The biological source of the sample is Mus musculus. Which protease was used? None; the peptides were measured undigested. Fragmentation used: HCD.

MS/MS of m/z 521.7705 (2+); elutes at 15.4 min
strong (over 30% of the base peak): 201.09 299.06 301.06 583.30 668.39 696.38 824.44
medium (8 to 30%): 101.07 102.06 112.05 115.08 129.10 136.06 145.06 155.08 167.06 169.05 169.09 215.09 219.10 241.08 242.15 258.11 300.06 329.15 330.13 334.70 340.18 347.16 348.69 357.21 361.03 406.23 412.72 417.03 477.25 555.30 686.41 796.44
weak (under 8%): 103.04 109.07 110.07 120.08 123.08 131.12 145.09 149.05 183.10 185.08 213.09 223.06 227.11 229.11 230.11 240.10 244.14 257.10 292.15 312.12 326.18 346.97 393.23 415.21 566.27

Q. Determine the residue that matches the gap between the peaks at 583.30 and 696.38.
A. The residue matching the gap of 113.08 is leucine or isoleucine (L/I), residue mass 113.08.

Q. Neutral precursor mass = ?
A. 1041.526 Da, which is the difference m/z − 1.00728 multiplied by 2.

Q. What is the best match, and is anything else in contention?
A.
1. SRNGPALQEA, high, 99%

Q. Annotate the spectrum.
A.
ion	m/z
y2-H2O	201.09
b7	696.38
b6	583.30
b8	824.44
a7	668.39
Q immonium	101.07
y3-H2O	329.15
a8	796.44
b7²⁺	348.69
internal QE	258.11
E immonium	102.06
y2	219.10
internal LQ	242.15
b9²⁺	477.25
b8²⁺	412.72
b7-NH3²⁺	340.18
a6	555.30
internal GP	155.08
y3	347.16
y3-NH3	330.13
b4	415.21
internal QE-H2O	240.10
b6²⁺	292.15
b2	244.14
b2-NH3	227.11
b6-NH3	566.27
internal QE-CO	230.11

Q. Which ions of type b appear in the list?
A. b2, b4, b6, b7, b8 and b9.